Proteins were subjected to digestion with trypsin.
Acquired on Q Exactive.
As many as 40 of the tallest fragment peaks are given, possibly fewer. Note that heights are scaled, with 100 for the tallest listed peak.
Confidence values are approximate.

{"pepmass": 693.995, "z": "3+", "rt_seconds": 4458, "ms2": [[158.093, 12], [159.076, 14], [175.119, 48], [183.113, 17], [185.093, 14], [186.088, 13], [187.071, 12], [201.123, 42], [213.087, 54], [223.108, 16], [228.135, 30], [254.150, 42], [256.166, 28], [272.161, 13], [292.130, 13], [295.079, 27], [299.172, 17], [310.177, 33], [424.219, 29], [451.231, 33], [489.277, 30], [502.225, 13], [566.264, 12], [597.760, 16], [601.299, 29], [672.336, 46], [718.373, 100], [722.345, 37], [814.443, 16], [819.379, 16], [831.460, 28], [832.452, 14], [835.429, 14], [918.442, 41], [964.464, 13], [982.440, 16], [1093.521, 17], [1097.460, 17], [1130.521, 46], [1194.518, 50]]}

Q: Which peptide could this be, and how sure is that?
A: LSAINAGSATPDYM(ox)AYQYK 99%

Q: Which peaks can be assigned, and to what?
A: 183.113 is b2-H2O, 201.123 is b2, 254.150 is b3-H2O, 272.161 is b3, 299.172 is internal-AIN, 310.177 is y2, 597.760 is y9^2+, 601.299 is y4, 672.336 is y5, 819.379 is y6, 918.442 is y7-CH4SO, 982.440 is y7, 1097.460 is y8, 1130.521 is y9-CH4SO, 1194.518 is y9

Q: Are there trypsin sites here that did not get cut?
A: No.

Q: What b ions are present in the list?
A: b2 and b3.

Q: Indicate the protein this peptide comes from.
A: Glyceraldehyde-3-phosphate dehydrogenase (GAPD1, B8BQU2, Thalassiosira pseudonana), residues 64 to 82.

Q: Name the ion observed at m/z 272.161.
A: m/z 272.161 represents b3, namely the first 3 residues (LSA), charge 1+.